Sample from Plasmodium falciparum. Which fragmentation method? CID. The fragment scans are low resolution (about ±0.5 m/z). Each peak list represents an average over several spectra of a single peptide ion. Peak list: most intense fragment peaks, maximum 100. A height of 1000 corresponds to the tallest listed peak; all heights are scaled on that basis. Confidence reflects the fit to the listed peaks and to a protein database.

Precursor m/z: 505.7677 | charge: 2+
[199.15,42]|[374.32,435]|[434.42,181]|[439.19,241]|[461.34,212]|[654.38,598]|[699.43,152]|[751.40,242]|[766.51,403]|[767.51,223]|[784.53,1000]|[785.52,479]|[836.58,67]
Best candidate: KIDS(ph)LNIK (almost certain)
Mods: phosphorylation on S4
Elemental formula: C41H76N11O16P
Intensity explained: 81%
Backbone bonds with an ion: 3 of 7
Annotation: 374.32 y3, 654.38 y5, 751.40 b6, 784.53 y7-H3PO4, 766.51 b7-H3PO4, 836.58 a7, 767.51 b7-H3PO4 M+1, 785.52 y7-H3PO4 M+1